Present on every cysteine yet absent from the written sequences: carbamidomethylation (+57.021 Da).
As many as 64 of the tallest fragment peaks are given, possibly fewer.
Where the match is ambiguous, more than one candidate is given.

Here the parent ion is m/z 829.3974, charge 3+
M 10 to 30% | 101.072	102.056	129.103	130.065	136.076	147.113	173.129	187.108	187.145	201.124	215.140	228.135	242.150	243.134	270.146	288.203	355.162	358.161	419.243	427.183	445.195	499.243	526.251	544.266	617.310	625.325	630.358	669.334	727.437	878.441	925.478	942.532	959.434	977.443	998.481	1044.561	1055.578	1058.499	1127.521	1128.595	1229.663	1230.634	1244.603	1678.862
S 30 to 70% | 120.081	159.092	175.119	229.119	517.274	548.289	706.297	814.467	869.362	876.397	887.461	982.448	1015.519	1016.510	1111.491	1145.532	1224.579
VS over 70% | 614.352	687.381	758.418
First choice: KDTDESTVTVSVLEIYCE[-18.0106]M[+15.9949]IR (prob. 0.40)
Neutral mass: 2485.170 Da
Labelled peaks: {"102.056": "E immonium", "136.076": "Y immonium", "175.119": "y1", "288.203": "y2", "706.297": "y5", "869.362": "y6", "876.397": "b8", "959.434": "b9-18", "977.443": "b9", "982.448": "y7", "1058.499": "b10-18", "1111.491": "y8", "1145.532": "b11-18", "1224.579": "y9", "1244.603": "b12-18"}

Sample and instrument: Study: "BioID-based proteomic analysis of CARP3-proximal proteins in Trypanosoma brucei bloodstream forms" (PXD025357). Source species: Trypanosoma brucei. Sample details: material: cells; time: bloodstream form. Digestion of the proteins employed trypsin. Instrument | Q Exactive. Processing: isotope clusters collapsed and converted to charge 1; other peaks left as measured.